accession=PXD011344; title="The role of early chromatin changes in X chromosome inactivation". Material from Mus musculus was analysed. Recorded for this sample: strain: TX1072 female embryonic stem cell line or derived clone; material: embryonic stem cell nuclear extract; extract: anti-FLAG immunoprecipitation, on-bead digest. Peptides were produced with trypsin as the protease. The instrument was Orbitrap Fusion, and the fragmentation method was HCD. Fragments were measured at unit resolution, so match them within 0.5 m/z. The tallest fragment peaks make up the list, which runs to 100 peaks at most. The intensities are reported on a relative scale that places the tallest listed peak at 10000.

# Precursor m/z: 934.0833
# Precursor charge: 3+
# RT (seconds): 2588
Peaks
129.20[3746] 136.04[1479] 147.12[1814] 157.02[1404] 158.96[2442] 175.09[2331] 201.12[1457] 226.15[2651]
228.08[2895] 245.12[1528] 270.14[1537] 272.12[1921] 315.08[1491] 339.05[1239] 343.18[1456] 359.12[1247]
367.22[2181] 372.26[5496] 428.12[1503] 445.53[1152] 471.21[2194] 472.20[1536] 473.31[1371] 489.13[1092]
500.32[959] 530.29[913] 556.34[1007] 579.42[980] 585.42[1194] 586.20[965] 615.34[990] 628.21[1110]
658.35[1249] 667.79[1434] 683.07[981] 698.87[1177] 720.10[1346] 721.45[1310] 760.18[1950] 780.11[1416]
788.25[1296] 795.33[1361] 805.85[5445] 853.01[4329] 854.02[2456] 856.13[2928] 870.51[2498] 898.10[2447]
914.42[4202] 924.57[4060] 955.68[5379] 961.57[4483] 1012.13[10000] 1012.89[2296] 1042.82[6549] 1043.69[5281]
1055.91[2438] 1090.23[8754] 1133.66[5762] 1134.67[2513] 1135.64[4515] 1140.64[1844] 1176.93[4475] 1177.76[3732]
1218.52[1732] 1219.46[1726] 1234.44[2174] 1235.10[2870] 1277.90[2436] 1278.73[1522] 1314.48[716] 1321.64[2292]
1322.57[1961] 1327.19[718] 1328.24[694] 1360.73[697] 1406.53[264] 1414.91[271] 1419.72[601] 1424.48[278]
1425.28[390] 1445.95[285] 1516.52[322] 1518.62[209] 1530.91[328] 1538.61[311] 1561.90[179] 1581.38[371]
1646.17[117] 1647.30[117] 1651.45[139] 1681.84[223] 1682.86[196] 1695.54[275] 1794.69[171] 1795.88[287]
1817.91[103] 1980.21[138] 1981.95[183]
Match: ASSSDSSGVIDLTMDDEESGTTQDPKK, confident, 99%
Molecular formula: C111H182N30O52S; Monoisotopic mass: 2799.2240 Da; Precursor error: +1.5 ppm; Matched intensity: 42%; Cleavages seen: 17 of 26; Protein's organism: Mus musculus
Peaks accounted for:
147.12: y1
372.26: y3
615.34: y5
961.57: y9
1681.84: y15
1794.69: y16
898.10: y16(2+)
955.68: y17(2+)
1012.13: y18(2+)
1090.23: y20(2+)
1133.66: y21(2+)
1176.93: y22(2+)
1234.44: y23(2+)
1277.90: y24(2+)
1321.64: y25(2+)
158.96: b2
1581.38: b16
856.13: b17(2+)
1042.82: b21(2+)
129.20: y1-H2O
228.08: b3-H2O
315.08: b4-H2O
760.18: b9-H2O
1682.86: y15 iso1